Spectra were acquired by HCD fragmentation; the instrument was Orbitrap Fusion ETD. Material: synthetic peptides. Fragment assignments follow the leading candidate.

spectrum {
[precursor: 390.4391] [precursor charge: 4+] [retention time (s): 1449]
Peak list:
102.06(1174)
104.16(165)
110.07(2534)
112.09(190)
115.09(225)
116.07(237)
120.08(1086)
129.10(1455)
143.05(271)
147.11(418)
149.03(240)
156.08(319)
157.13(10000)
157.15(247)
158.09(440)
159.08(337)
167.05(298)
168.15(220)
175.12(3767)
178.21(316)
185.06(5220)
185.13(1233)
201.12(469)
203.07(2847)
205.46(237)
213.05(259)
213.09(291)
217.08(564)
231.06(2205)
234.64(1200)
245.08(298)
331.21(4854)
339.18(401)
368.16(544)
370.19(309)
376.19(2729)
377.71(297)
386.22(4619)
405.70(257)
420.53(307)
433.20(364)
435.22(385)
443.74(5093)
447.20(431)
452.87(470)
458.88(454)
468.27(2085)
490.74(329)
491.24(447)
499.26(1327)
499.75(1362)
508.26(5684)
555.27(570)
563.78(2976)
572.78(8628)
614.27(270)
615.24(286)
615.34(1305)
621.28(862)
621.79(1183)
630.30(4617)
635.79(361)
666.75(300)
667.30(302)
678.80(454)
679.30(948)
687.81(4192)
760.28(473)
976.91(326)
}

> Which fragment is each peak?
175.12 y1 +R, 331.21 y3 +GV, 468.27 y4 +H, 234.64 y4(2+), 615.34 y5 +F, 386.22 y6(2+) +R, 443.74 y7(2+) +D, 508.26 y8(2+) +E, 339.18 y8(3+), 572.78 y9(2+) +E, 630.30 y10(2+) +D, 420.53 y10(3+), 687.81 y11(2+) +D, 458.88 y11(3+), 185.13 b2 +AI, 158.09 y1-NH3, 377.71 y6-NH3(2+), 435.22 y7-NH3(2+), 499.26 y8-H2O(2+), 499.75 y8-NH3(2+), 563.78 y9-H2O(2+), 621.79 y10-NH3(2+), 678.80 y11-H2O(2+), 679.30 y11-NH3(2+), 157.13 a2, 203.07 internal-DD-CO, 217.08 internal-DE-CO, 231.06 internal-DD, 245.08 internal-DE, 102.06 immonium E, 110.07 immonium H, 112.09 immonium R-NH3, 120.08 immonium F

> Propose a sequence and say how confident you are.
  AIDDEEDRFHGVR 0.99

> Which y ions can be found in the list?
y1, y3, y4, y5, y6, y7, y8, y9, y10 and y11.

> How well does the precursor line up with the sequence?
Theoretical m/z = 390.4366, thus error = +6.5 ppm.